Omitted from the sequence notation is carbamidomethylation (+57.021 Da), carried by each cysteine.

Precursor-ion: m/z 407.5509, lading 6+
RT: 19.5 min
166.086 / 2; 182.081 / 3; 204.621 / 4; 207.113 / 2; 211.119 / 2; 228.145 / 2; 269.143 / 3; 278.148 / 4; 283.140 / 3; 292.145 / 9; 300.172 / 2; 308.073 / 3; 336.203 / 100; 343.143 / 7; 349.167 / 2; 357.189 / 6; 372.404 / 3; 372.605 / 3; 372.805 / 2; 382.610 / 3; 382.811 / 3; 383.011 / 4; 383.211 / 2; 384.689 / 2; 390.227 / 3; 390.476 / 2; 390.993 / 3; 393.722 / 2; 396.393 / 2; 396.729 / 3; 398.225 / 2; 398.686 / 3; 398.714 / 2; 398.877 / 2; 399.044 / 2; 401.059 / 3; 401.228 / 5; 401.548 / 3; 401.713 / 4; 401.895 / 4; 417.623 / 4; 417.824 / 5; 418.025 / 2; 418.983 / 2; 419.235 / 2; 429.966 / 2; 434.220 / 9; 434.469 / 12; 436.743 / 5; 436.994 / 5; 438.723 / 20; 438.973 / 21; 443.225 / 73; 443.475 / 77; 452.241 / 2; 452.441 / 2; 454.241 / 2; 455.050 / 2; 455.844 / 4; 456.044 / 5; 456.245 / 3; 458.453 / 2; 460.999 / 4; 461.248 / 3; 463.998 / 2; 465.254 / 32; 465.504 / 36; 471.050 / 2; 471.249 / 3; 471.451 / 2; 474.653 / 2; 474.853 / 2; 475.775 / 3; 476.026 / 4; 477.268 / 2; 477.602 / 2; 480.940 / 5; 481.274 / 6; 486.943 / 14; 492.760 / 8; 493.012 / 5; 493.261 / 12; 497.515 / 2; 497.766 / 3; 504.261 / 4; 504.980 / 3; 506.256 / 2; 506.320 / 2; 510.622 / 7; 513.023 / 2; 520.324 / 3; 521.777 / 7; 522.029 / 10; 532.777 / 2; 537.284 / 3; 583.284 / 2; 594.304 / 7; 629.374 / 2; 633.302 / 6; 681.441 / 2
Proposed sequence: AREPENADKTAKAKGSDLRVHF (99%)
Mods: none | Chemical formula: C104H170N34O34 | Theoretical neutral mass: 2439.2619 Da | Explained intensity: 20% | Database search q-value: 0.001
Labelled peaks: 166.086 is y1 | 211.119 is b2-17 | 228.145 is b2 | 283.140 is b5-18^2 | 292.145 is b5^2 | 336.203 is y5^2 | 349.167 is b6^2 | 357.189 is b3 | 384.689 is b7^2 | 454.241 is b4 | 477.268 is y13^3 | 477.602 is y13^3 13C | 506.320 is internal-LRVH | 583.284 is b5

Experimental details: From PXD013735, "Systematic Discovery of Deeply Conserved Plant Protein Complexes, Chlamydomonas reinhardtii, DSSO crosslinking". This sample is of Chlamydomonas reinhardtii origin. Sample conditions: run type: fraction series; strain: UTEX 90; material: whole-cell native extract; treatment: DSSO crosslinking (0.5 mM, 1 hour); extract: size exclusion chromatography fraction of native extract; fraction: SEC fraction 14. Protease: chymotrypsin. Acquisition details: instrument Orbitrap Fusion Lumos, fragmentation CID.